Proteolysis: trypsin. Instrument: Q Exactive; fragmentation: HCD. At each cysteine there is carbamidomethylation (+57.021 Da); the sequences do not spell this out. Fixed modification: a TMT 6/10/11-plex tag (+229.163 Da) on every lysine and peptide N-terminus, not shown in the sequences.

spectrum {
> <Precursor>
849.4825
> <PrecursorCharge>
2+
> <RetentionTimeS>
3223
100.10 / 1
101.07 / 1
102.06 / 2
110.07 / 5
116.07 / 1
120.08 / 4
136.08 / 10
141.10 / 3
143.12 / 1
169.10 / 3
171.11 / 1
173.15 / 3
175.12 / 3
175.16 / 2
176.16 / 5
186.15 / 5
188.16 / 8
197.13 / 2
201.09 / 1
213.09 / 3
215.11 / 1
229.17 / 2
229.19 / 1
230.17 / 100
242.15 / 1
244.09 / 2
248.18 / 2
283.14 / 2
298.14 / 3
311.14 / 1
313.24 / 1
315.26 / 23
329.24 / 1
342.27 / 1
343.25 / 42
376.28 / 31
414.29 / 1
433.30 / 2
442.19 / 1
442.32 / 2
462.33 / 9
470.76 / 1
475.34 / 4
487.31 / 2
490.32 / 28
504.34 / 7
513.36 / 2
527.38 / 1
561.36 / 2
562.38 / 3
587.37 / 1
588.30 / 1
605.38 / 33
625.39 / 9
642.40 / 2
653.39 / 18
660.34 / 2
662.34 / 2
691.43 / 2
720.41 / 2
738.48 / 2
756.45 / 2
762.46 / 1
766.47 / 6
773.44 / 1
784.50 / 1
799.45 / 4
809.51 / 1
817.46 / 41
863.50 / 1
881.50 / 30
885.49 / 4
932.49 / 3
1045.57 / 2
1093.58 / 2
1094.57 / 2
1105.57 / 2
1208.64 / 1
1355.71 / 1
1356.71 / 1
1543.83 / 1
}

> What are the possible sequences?
* LFYLDPDTQK [99%]

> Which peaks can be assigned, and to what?
376.28 -> y1, 504.34 -> y2, 605.38 -> y3, 720.41 -> y4, 817.46 -> y5, 932.49 -> y6, 1045.57 -> y7, 1208.64 -> y8, 1355.71 -> y9, 343.25 -> b1, 490.32 -> b2, 653.39 -> b3, 766.47 -> b4, 881.50 -> b5, 1093.58 -> b7, 487.31 -> y2-17, 587.37 -> y3-18, 799.45 -> y5-18, 315.26 -> a1, 462.33 -> a2, 625.39 -> a3, 738.48 -> a4, 213.09 -> DP internal, 283.14 -> FY-28 internal, 311.14 -> FY internal, 442.19 -> PDTQ internal, 101.07 -> imm. Q, 120.08 -> imm. F, 136.08 -> imm. Y, 230.17 -> cleaved tag, 1094.57 -> b7 isotope, 1356.71 -> y9 isotope